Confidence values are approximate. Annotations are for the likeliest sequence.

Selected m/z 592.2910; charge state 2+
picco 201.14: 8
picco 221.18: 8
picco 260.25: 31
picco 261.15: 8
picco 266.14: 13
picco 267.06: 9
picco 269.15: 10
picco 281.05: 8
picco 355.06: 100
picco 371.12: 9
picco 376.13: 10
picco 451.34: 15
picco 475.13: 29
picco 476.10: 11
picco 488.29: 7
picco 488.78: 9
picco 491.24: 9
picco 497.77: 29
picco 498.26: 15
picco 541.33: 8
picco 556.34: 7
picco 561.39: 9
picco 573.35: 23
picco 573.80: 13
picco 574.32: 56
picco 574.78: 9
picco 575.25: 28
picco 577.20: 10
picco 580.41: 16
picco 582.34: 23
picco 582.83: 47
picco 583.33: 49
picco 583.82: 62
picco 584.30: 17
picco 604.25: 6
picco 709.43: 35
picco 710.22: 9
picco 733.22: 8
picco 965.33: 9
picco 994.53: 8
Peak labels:
* 376.13 = b3
* 451.34 = y1
* 475.13 = b4
* 476.10 = b4 13C
* 497.77 = y6++
* 580.41 = y2
* 583.33 = parent-H2O++
* 604.25 = b5
* 709.43 = y3
* 733.22 = b6
* 994.53 = y6
Sequences that fit:
1. [Acetyl]-M[Oxidation]EGVEEK[iTRAQ8plex] (99%)
Chemical formula: C42[13C]7H82N11[15N]O19S
Error: -6.0 ppm
Intensity explained: 27%
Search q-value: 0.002
Protein: Large ribosomal subunit protein uL30 (RPL7, P18124)
Organism: Homo sapiens
Neutral mass: 1182.567 Da

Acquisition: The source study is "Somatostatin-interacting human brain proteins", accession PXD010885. Taxon: Homo sapiens. Sample conditions: material: brain frontal lobe extract; clinical group: non-dementia postmortem; extract: streptavidin affinity capture eluate with biotinylated somatostatin peptide baits; mixed baits: SST28, SST14, SST14Δ7–10 control. enzyme=trypsin. Instrument: Orbitrap Fusion ETD (fragmentation by CID). The fragment scans are low resolution (about ±0.5 m/z).